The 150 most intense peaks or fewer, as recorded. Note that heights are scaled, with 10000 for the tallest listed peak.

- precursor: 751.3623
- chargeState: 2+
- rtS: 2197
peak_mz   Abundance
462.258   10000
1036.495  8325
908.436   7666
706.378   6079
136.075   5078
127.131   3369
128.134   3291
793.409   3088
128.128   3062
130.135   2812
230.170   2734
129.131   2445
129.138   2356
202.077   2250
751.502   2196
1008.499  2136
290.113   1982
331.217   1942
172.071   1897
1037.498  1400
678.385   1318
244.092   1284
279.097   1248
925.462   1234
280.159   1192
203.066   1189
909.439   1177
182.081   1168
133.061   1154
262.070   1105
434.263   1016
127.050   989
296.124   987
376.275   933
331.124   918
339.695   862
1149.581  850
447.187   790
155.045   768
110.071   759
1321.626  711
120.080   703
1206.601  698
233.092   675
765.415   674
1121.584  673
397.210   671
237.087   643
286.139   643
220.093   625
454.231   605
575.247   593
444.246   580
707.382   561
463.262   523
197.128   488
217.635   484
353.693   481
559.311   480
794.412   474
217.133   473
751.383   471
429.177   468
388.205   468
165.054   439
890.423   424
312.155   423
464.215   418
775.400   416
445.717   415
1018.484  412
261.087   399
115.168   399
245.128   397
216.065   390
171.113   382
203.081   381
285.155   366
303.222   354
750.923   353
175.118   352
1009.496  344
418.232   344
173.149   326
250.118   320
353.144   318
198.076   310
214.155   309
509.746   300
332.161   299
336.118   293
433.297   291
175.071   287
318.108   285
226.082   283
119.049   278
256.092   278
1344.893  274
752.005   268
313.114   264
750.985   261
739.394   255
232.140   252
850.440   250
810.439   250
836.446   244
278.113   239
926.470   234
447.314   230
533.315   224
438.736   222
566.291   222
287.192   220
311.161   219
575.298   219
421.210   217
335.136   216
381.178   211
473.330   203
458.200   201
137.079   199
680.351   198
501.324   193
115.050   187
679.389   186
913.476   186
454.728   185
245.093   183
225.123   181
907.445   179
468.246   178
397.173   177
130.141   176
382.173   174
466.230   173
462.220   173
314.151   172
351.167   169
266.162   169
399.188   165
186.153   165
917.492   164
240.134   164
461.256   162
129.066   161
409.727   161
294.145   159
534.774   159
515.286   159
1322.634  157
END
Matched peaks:
* 182.081 = y1+
* 296.124 = y2+
* 353.144 = y3+
* 466.230 = y4+
* 331.217 = b1+
* 462.258 = b2+
* 559.311 = b3+
* 706.378 = b4+
* 793.409 = b5+
* 908.436 = b6+
* 1036.495 = b7+
* 1149.581 = b8+
* 1206.601 = b9+
* 278.113 = y2-H2O+
* 279.097 = y2-NH3+
* 335.136 = y3-H2O+
* 336.118 = y3-NH3+
* 444.246 = b2-H2O+
* 775.400 = b5-H2O+
* 890.423 = b6-H2O+
* 1018.484 = b7-H2O+
* 303.222 = a1+
* 434.263 = a2+
* 678.385 = a4+
* 765.415 = a5+
* 1008.499 = a7+
* 1121.584 = a8+
* 171.113 = int IG
* 172.071 = int GN
* 175.071 = int SD-CO
* 203.066 = int SD
* 217.133 = int PF-CO
* 244.092 = int DQ
* 245.128 = int PF
* 285.155 = int IGN
* 313.114 = int SDQ-H2O
* 314.151 = int PFS-H2O
* 331.124 = int SDQ
* 332.161 = int PFS
* 447.187 = int PFSD
* 575.247 = int PFSDQ
* 120.080 = immonium F
* 136.075 = immonium Y
* 230.170 = whole tag
* 127.131 = reporter ion
* 128.128 = reporter ion
* 128.134 = reporter ion
* 129.131 = reporter ion
* 129.138 = reporter ion
* 130.135 = reporter ion
* 130.141 = reporter ion
* 137.079 = immonium Y 13C
* 245.093 = int DQ 13C
* 463.262 = b2+ 13C
* 679.389 = a4+ 13C
* 707.382 = b4+ 13C
* 794.412 = b5+ 13C
* 909.439 = b6+ 13C
* 1009.496 = a7+ 13C
* 1037.498 = b7+ 13C
Best hit: [TMT6plex]-TMPFSDQIGNY
Estimated confidence: 0.99
Not ruled out: none
Modified residues: a TMT 6/10/11-plex tag on the N-terminus
Chemical formula: C64[13C]4H101N14[15N]O21S
Calculated monoisotopic mass: 1500.7122 Da
Intensity explained: 70%
Termini: one end was not made by the enzyme
Order taken from the database: none

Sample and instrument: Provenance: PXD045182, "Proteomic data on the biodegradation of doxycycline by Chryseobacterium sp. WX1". Source organism: Chryseobacterium sp. P567. Conditions of this sample: strain: WX1; material: cells; time: 24 h; medium: doxycycline degradation medium. Proteolytic enzyme: trypsin. The mass spectrometer used was Orbitrap Exploris 480, with HCD as the fragmentation method.